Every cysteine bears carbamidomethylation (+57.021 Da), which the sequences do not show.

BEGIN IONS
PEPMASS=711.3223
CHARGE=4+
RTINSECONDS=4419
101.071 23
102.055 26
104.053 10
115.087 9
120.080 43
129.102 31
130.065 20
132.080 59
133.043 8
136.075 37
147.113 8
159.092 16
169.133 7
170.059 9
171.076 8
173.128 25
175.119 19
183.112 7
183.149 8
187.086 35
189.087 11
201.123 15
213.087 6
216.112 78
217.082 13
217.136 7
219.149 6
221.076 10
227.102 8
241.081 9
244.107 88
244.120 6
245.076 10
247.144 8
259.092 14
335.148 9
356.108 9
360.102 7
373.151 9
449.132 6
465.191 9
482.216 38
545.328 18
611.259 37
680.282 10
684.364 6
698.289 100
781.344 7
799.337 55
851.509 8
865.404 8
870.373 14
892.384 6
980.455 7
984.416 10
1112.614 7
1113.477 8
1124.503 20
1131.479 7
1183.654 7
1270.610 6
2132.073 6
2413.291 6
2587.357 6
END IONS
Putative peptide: GWEEDEDPERKGAIVFNATSEFCR
Confidence: high, 90%
Lower-ranked matches: none close
Intensity explained: 60%
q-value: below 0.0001
Protein match: U4/U6.U5 tri-snRNP-associated protein 1 (SART1, O43290)
Position in protein: 538-561
Observed mass: 2841.260 Da
Residues whose order the peaks leave open: G1-W2, E4-V15
Fragment ions:
| m/z | ion |
|---|---|
| 102.055 | immonium E |
| 120.080 | immonium F |
| 133.043 | immonium C(cam) |
| 159.092 | immonium W |
| 171.076 | internal TS-H2O |
| 175.119 | y1 |
| 189.087 | internal TS |
| 213.087 | internal DP |
| 216.112 | a2 |
| 217.082 | internal SE |
| 219.149 | internal VF-CO |
| 227.102 | internal PE |
| 241.081 | internal EE-H2O |
| 244.107 | b2 |
| 245.076 | internal ED |
| 247.144 | internal VF |
| 259.092 | internal EE |
| 335.148 | y2 |
| 360.102 | internal DED |
| 373.151 | b3 |
| 465.191 | y3-NH3 |
| 482.216 | y3 |
| 611.259 | y4 |
| 680.282 | y5-H2O |
| 698.289 | y5 |
| 799.337 | y6 |
| 870.373 | y7 |
| 984.416 | y8 |
| 1113.477 | y9-H2O |
| 1131.479 | y9 |

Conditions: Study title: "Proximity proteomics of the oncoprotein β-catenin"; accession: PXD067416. In terms of species, the sample is from Homo sapiens. Recorded for this sample: strain: HEK293T; material: cells, streptavidin pull-down of biotinylated proteins; treatment: biotin; dose: 500 µM biotin; time: 3 h biotin labelling; medium: DMEM with 10% fetal bovine serum. Cleaved with trypsin. Instrument: LTQ Orbitrap Velos (fragmentation by HCD).